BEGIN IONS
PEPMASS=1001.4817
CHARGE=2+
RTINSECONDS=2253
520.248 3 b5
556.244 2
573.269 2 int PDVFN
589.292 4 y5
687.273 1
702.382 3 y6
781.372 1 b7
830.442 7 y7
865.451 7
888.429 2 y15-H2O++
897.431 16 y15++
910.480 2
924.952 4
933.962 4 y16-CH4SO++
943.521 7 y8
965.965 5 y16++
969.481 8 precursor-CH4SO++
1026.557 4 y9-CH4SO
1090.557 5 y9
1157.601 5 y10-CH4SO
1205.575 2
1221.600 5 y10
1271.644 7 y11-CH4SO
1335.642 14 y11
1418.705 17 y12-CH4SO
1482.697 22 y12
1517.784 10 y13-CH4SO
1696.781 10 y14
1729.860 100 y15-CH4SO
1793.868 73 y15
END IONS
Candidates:
1. AHPDVFNMM(+15.99)LQILEDGR (98%)
Error: +2.0 ppm
Share of listed intensity explained: 95%
Backbone bonds with an ion: 11 of 16
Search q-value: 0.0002
Observed mass: 2000.949 Da
Order not fixed by the main ion series: D4-V5, L13-R17

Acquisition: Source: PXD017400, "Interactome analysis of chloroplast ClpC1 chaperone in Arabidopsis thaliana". The sample comes from Arabidopsis thaliana. The sample: material: rosette leaf, StrepTactin affinity eluate. The protease used was trypsin. Data were collected on Q Exactive.